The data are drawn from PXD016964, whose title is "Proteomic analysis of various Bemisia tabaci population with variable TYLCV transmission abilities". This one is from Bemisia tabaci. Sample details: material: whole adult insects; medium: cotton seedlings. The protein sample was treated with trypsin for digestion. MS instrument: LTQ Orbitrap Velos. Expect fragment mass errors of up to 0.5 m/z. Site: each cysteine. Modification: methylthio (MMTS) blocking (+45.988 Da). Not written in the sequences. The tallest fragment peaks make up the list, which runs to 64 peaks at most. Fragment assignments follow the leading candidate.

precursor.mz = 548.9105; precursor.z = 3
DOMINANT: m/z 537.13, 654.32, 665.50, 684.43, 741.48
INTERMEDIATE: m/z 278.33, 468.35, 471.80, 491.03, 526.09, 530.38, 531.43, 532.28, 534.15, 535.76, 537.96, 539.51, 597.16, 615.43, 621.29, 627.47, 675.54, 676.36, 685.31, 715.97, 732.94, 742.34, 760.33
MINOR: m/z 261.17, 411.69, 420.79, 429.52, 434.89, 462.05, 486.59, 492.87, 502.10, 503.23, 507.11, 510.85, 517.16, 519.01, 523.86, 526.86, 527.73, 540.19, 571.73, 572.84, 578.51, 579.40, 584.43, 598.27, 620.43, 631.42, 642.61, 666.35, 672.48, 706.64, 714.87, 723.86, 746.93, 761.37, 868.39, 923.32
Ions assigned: y_4 = 468.35; y_5 = 597.16; y_6 = 760.33; y_7 = 923.32; y_10++ = 627.47; y_11++ = 684.43; y_12++ = 741.48; b_2 = 278.33; b_2-NH3 = 261.17; y_5 iso1 = 598.27; y_6 iso1 = 761.37
Best match: YNNSDKYYESAYK
Match confidence: high, 99%
Competing matches: nothing close
Molecular formula: C74H101N17O26
Matched intensity: 29%
Bonds covered: 7 of 12
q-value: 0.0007
Precursor neutral mass: 1643.710 Da
Residues the ladder does not order: S4-K6, S10-K13